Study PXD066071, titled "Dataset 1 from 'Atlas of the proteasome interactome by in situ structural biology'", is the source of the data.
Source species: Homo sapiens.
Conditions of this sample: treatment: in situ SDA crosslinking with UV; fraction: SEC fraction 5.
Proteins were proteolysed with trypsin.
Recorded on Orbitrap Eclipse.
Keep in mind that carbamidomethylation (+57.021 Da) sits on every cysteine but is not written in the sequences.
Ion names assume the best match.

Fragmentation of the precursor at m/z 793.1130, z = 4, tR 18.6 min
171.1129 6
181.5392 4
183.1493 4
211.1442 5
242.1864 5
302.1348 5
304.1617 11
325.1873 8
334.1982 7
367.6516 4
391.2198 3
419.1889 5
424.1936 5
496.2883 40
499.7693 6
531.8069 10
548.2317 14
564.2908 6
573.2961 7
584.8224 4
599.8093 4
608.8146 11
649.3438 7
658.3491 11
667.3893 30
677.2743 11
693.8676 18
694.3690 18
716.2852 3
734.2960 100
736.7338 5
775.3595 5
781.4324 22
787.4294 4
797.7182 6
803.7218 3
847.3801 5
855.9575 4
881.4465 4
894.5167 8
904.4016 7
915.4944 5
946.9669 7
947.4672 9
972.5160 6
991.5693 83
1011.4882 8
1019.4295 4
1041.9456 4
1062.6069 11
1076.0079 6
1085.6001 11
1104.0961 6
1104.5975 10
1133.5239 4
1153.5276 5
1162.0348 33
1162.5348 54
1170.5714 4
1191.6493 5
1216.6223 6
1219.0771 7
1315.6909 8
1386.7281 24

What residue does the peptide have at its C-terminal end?
Arginine, i.e. R.

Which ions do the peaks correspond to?
  304.1617 y2 +ER
  419.1889 y3 +D
  548.2317 y4 +E
  677.2743 y5 +E
  734.2960 y6 +G
  367.6516 y6^2
  847.3801 y7 +I
  424.1936 y7^2
  904.4016 y8 +G
  1019.4295 y9 +N(+0.98)
  242.1864 b2 +LK
  1170.5714 b10
  881.4465 b15^2
  946.9669 b16^2 +M
  1011.4882 b17^2 +E
  1076.0079 b18^2 +E
  1133.5239 b19^2 +N(+0.98)
  1162.0348 b20^2 +G
  716.2852 y6-H2O
  947.4672 b16^2+i
  1162.5348 b20^2+i

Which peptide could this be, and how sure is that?
LKPLMDVDEEIQNHVMEEN(+0.98)GIGEEDER
Chance of being right: 99%
Competing matches: none in contention

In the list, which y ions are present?
y2, y3, y4, y5, y6, y7, y8 and y9.

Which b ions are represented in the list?
b2, b10, b15, b16, b17, b18, b19 and b20.

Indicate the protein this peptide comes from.
Proteasome activator complex subunit 4 (PSME4, Q14997), residues 1541 to 1567.